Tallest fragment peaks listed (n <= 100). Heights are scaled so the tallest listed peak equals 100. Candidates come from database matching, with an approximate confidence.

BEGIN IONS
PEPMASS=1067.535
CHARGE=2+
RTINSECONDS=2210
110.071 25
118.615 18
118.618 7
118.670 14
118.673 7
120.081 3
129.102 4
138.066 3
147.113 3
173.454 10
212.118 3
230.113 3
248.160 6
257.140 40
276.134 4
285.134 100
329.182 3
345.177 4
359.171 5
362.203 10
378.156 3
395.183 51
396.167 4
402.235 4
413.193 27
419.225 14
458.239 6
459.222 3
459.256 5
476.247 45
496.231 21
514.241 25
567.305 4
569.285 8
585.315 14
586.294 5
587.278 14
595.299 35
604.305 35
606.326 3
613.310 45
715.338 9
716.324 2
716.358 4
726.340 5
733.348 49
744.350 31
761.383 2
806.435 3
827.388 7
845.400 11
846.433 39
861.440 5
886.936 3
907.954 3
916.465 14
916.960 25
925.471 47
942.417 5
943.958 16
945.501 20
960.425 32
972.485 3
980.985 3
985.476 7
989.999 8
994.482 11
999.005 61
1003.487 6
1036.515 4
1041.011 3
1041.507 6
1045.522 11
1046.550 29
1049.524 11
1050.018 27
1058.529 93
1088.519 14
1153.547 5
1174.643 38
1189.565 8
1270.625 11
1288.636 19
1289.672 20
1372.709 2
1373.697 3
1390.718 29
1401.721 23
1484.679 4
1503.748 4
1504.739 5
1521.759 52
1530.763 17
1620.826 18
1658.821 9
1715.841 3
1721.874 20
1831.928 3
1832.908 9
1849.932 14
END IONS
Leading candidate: HFQTVMTDKTVIEQGGNTK, probability 0.99
PTMs: none | Theoretical neutral mass: 2133.0525 Da | Share of listed intensity explained: 89% | Backbone bonds with an ion: 18 of 18 | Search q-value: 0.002 | Source protein: Periplasmic component of nickel/cobalt ECF transporter, NikK (SMUL_1631, A0AA86AMC1) | Residues: 17-35 | Residues whose order the peaks leave open: none
Explained peaks: 110.071 is H immonium, 120.081 is F immonium, 129.102 is y1-H2O, 147.113 is y1, 230.113 is int. QT, 248.160 is y2, 257.140 is a2, 276.134 is int. FQ, 285.134 is b2, 329.182 is int. QTV, 345.177 is y3-NH3, 362.203 is y3, 395.183 is b3-H2O, 396.167 is b3-NH3, 413.193 is b3, 419.225 is y4, 458.239 is y5-H2O, 459.222 is y5-NH3, 476.247 is y5, 496.231 is b4-H2O, 514.241 is b4, 585.315 is a5, 586.294 is y6-H2O, 587.278 is y6-NH3, 595.299 is b5-H2O, 604.305 is y6, 613.310 is b5, 715.338 is y7-H2O, 716.324 is y7-NH3, 716.358 is a6, 726.340 is b6-H2O, 733.348 is y7, 744.350 is b6, 761.383 is y14^2, 827.388 is b7-H2O, 845.400 is b7, 846.433 is y8, 861.440 is y16^2, 886.936 is b16^2, 916.465 is y17-H2O^2, 916.960 is y17-NH3^2, 925.471 is y17^2, 942.417 is b8-H2O, 943.958 is b17^2, 945.501 is y9, 960.425 is b8, 985.476 is b18-H2O^2, 989.999 is y18-H2O^2, 994.482 is b18^2, 999.005 is y18^2, 1046.550 is y10, 1058.529 is precursor-H2O^2, 1088.519 is b9, 1174.643 is y11, 1189.565 is b10, 1270.625 is b11-H2O, 1288.636 is b11, 1289.672 is y12, 1372.709 is y13-H2O, 1373.697 is y13-NH3, 1390.718 is y13, 1401.721 is b12, 1503.748 is y14-H2O, 1504.739 is y14-NH3, 1521.759 is y14, 1530.763 is b13, 1620.826 is y15, 1658.821 is b14, 1715.841 is b15, 1721.874 is y16, 1831.928 is y17-H2O, 1832.908 is y17-NH3, 1849.932 is y17

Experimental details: Species in the dataset: Sulfurospirillum multivorans and Sulfurospirillum cavolei NBRC 109482. Recorded for this sample: material: cells; extract: crude extract, short SDS gel cleanup. Digestion enzyme: trypsin. Spectra were acquired by HCD fragmentation; the instrument was Orbitrap Fusion.